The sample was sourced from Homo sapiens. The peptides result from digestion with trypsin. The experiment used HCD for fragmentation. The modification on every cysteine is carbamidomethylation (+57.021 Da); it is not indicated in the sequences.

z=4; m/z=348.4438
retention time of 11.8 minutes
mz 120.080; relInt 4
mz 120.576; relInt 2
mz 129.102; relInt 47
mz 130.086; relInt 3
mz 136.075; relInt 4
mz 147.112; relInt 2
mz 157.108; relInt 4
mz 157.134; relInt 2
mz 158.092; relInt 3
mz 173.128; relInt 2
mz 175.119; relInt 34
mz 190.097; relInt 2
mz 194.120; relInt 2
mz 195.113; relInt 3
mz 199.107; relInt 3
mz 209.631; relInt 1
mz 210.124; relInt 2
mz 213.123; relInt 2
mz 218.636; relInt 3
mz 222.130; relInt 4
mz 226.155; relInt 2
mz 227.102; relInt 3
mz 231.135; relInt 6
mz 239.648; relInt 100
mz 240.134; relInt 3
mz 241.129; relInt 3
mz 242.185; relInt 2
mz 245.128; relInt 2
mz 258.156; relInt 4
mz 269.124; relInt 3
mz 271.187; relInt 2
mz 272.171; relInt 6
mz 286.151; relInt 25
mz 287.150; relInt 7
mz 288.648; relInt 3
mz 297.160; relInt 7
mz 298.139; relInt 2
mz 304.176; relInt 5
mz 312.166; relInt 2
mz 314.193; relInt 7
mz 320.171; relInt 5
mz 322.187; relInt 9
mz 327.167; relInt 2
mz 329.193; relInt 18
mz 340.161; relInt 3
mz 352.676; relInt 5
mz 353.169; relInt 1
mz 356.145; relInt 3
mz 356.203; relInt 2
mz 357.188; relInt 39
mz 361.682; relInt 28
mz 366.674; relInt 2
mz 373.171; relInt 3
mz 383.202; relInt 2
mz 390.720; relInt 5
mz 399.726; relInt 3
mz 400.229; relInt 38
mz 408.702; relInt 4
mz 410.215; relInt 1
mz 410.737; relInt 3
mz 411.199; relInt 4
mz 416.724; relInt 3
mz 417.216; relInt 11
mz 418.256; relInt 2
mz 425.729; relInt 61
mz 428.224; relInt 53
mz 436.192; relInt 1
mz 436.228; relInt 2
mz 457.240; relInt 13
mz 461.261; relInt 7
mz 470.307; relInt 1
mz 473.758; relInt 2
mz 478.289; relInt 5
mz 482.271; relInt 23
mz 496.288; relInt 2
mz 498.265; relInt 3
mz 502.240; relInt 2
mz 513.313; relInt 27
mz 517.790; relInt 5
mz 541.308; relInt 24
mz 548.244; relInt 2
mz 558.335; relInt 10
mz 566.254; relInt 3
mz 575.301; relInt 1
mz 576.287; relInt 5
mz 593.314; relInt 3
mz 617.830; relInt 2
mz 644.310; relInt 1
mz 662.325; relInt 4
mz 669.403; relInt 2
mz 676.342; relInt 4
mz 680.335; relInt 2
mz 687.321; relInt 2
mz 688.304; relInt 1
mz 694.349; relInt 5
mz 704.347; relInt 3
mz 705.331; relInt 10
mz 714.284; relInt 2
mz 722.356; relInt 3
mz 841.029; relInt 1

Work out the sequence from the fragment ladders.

The precursor is at m/z 348.4438, its charge is 4+, and its neutral mass is 1389.746 Da.

y ladder, starting at 19.018 for water plus a proton, read from the C-terminus:
y1 175.119: +156.101 = R
y3 478.289: +303.170 = tentatively F + R, order unknown
y4 593.314: +115.025 = D
y5 722.356: +129.042 = E
Whole peptide (MH+) minus the last y ion: 668.40 = a stretch of undetermined residues

b-ion series, N-terminus onward, starting at 1.007 (a proton):
b2 286.151: +285.144 = tentatively E + R, or V + W, order unknown
b3 357.188: +71.037 = A
b4 428.224: +71.036 = A
b5 541.308: +113.084 = L/I
b6 669.403: +128.095 = K

These singly charged ions give only part of the sequence: [285.144 Da]AALKED[303.170 Da]R. L = Leu or Ile.

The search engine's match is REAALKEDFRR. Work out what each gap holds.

RE accounts for the 285.144 gap (calc. 285.144).
FR accounts for the 303.170 gap (calc. 303.170).
Calculated mass 1389.748 Da; observed 1389.746 Da.

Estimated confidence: secure, 99%
Assigned peaks: 120.080 is immonium F | 157.108 is y1-H2O | 158.092 is y1-NH3 | 175.119 is y1 | 231.135 is y3-NH3 2+ | 239.648 is y3 2+ | 242.185 is internal LK | 258.156 is a2 | 269.124 is b2-NH3 | 286.151 is b2 | 288.648 is y4-NH3 2+ | 297.160 is y4 2+ | 304.176 is internal FR | 314.193 is y2-NH3 | 329.193 is a3 | 340.161 is b3-NH3 | 352.676 is y5-H2O 2+ | 353.169 is y5-NH3 2+ | 357.188 is b3 | 361.682 is y5 2+ | 373.171 is internal KED | 390.720 is b7-H2O 2+ | 399.726 is b7 2+ | 400.229 is a4 | 410.215 is b4-H2O | 411.199 is b4-NH3 | 416.724 is y6-H2O 2+ | 417.216 is y6-NH3 2+ | 425.729 is y6 2+ | 428.224 is b4 | 457.240 is b8 2+ | 461.261 is y3-NH3 | 473.758 is y7-NH3 2+ | 478.289 is y3 | 482.271 is y7 2+ | 513.313 is a5 | 517.790 is y8 2+ | 541.308 is b5 | 548.244 is internal EDFR | 575.301 is y4-H2O | 576.287 is y4-NH3 | 593.314 is y4 | 617.830 is y10 2+ | 669.403 is b6 | 704.347 is y5-H2O | 705.331 is y5-NH3 | 722.356 is y5